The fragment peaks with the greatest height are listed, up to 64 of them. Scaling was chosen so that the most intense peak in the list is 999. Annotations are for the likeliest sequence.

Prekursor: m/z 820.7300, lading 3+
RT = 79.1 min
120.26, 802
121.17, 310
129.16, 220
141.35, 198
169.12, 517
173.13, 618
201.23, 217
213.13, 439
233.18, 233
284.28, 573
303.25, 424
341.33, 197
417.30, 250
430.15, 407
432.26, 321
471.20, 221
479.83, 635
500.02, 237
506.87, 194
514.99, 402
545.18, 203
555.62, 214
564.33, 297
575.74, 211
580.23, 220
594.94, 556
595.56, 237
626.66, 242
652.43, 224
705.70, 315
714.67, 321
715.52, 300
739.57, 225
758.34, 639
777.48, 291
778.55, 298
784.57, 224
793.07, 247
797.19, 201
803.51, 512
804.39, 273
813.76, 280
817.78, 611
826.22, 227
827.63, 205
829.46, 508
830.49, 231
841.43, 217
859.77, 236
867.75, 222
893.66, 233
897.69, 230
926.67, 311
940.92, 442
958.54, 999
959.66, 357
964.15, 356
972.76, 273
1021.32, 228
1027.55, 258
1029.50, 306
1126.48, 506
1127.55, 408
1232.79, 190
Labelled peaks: {"a2": 173.13, "b2": 201.23, "y2": 303.25, "y3": 432.26, "y7++": 479.83, "y12++": 705.70, "y5": 758.34, "y6": 829.46, "y6 13C": 830.49, "y7": 958.54, "y7 13C": 959.66, "y8": 1029.50, "y9": 1126.48, "y9 13C": 1127.55}
Putative peptide: SLSPVYGYIAPDAPAEAYYEQR (prob. 0.99)
Mods: none | Formula: C113H162N26O36 | Monoisotopic mass: 2459.1645 Da | Bond coverage: 9 of 21 | Measured neutral mass: 2459.168 Da

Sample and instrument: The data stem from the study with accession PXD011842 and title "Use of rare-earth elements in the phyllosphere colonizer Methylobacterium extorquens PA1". Taxonomy: Methylorubrum extorquens PA1. Conditions of this sample: strain: PA1; material: bacterial cells. Proteins were subjected to digestion with trypsin. Instrument and fragmentation method: Orbitrap Fusion, HCD. Expect fragment mass errors of up to 0.5 m/z.